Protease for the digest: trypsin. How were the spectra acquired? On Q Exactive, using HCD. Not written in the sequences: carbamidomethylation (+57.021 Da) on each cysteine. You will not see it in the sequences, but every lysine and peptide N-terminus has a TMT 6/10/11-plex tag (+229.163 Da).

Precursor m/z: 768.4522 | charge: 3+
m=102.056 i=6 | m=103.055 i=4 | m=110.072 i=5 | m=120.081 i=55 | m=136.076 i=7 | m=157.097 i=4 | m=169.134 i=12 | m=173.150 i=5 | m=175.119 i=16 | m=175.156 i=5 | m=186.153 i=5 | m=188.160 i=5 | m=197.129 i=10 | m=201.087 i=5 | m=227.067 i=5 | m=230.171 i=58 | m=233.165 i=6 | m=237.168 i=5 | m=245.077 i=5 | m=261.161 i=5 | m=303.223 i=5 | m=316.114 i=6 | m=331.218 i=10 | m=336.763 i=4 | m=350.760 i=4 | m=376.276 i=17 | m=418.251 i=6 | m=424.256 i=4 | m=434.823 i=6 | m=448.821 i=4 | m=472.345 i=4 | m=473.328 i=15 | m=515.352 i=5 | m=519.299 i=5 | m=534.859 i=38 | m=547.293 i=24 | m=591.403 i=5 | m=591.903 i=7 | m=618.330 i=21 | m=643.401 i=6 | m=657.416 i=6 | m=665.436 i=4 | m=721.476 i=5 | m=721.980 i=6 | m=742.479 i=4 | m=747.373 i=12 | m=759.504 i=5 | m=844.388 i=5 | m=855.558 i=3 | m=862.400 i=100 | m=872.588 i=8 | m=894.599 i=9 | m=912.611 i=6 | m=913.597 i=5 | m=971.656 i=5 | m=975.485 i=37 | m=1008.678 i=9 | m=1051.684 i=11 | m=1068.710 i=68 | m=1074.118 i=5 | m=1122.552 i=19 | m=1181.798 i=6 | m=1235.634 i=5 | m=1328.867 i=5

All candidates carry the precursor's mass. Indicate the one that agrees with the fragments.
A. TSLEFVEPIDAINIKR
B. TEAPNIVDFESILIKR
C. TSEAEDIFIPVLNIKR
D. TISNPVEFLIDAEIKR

Best fit: C
Matched b and y ions per candidate: 5 for A, 2 for B, 19 for C and 2 for D.

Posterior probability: 0.99
Assignments: {"862.400": "b6", "1068.710": "y7", "230.171": "cleaved tag", "120.081": "immonium F", "534.859": "y7++", "975.485": "b7", "547.293": "b3", "618.330": "b4", "1122.552": "b8", "175.119": "y1", "747.373": "b5", "169.134": "int. PV-CO", "1051.684": "y7-NH3", "331.218": "b1", "197.129": "int. PV", "894.599": "int. PVLNIK", "872.588": "y5", "591.903": "y8++ 13C", "316.114": "int. AED", "102.056": "immonium E", "418.251": "b2", "721.980": "y10++ 13C", "233.165": "int. IF-CO", "1181.798": "y8", "245.077": "int. ED", "759.504": "y4", "591.403": "y8++", "227.067": "int. ED-H2O", "1328.867": "y9", "515.352": "y2-NH3", "1235.634": "b9", "261.161": "int. IF", "303.223": "a1", "721.476": "y10++", "201.087": "int. EA", "519.299": "a3", "844.388": "b6-H2O", "971.656": "y6", "424.256": "int. PVLN", "742.479": "y4-NH3", "855.558": "y5-NH3"}